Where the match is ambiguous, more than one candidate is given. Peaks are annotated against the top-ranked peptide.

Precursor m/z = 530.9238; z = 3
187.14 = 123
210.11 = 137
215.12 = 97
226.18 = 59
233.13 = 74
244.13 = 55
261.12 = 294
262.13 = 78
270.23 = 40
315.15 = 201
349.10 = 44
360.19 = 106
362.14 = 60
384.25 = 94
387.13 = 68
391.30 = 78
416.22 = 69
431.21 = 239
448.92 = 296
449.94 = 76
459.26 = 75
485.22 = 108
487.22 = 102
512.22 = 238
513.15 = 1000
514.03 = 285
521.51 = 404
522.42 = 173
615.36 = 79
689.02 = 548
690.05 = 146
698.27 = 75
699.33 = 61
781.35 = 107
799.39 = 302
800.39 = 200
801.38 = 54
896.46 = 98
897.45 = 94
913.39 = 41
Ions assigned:
m/z 244.13: y2-H2O+
m/z 349.10: y3+
m/z 485.22: b8++
m/z 513.15: y9++
m/z 689.02: y12-H2O++
Candidates, best first:
* VPIQQQQM(+15.99)GDTSSR | 90%
Modifications: oxidation on M8
Molecular formula: C63H107N21O25S
Precursor error: +1.8 ppm
Matched intensity: 27%
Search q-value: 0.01
From protein: General negative regulator of transcription subunit 4 (MOT2, P34909)
Position in protein: 555-568
Species: Saccharomyces cerevisiae
Observed mass: 1589.750 Da
Order not fixed by the main ion series: V1-Q5, Q6-M8, G9-T11, S12-R14

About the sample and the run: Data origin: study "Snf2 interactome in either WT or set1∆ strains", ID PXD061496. Origin (species): Saccharomyces cerevisiae. Experimental condition: material: Snf2-GFP affinity purification; extract: GFP nanobody pull-down, in-gel trypsin digest. Enzymatic digestion was performed using trypsin. What were the spectra measured on? Orbitrap Fusion. Fragment tolerance: 0.5 m/z.